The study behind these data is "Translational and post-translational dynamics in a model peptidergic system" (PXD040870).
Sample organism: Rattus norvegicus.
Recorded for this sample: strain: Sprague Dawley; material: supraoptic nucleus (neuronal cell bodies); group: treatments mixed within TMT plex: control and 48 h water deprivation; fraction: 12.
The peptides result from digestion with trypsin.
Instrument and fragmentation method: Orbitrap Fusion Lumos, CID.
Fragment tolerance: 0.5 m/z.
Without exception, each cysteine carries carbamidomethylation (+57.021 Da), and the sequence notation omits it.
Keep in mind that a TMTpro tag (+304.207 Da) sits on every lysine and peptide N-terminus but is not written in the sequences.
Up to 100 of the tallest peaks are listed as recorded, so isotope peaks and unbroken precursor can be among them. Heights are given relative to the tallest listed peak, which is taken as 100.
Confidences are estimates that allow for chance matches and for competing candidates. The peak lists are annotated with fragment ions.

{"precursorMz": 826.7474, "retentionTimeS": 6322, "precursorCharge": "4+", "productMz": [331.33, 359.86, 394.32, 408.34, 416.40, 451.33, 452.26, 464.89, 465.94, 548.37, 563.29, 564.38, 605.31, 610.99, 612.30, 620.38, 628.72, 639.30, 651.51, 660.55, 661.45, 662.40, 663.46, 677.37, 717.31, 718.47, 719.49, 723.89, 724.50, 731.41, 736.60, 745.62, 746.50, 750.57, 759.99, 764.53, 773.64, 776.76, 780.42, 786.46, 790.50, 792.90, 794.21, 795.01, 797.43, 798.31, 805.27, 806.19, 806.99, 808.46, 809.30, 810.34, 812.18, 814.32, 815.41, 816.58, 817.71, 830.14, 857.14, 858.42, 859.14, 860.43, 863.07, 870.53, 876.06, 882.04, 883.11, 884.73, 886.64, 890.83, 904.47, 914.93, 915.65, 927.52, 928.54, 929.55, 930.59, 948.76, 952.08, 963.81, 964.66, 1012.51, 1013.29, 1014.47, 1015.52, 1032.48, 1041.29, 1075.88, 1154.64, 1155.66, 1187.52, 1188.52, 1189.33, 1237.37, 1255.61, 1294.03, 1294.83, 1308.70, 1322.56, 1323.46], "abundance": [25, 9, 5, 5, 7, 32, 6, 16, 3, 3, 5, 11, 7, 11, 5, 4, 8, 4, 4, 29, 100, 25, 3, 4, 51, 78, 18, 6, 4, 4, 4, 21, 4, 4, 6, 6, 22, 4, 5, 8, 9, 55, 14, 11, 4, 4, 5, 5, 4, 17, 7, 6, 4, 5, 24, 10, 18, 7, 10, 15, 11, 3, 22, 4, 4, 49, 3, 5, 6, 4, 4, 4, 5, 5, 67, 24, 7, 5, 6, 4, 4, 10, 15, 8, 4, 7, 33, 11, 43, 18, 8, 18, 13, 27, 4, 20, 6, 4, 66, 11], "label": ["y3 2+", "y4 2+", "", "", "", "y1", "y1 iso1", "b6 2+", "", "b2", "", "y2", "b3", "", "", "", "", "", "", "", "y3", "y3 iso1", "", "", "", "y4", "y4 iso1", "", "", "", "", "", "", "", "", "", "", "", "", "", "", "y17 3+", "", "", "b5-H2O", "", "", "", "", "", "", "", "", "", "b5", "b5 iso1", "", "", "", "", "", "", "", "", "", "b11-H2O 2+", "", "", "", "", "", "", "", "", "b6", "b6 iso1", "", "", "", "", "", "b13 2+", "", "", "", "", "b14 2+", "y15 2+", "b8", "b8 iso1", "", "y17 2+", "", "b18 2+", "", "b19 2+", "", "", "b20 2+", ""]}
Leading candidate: DQGPILPEPPKN(+0.98)QGPPVVLGPIK
Reliability: good, 90%
Alternative assignments: DQGPILPEPPKNQ(+0.98)GPPVVLGPIK [speculative, 5%]
The site of the modification is ambiguous.
Modifications: deamidation on N12 | Theoretical neutral mass: 3302.9424 Da | Explained intensity: 59% | Protein match: Microtubule-associated protein 6 (Map6, Q63560) | Position in protein: 864-886 | Observed mass: 3302.960 Da | Stretches of unproven order: D1-Q2, P4-I5, P7-E8, P9-Q13, P15-V18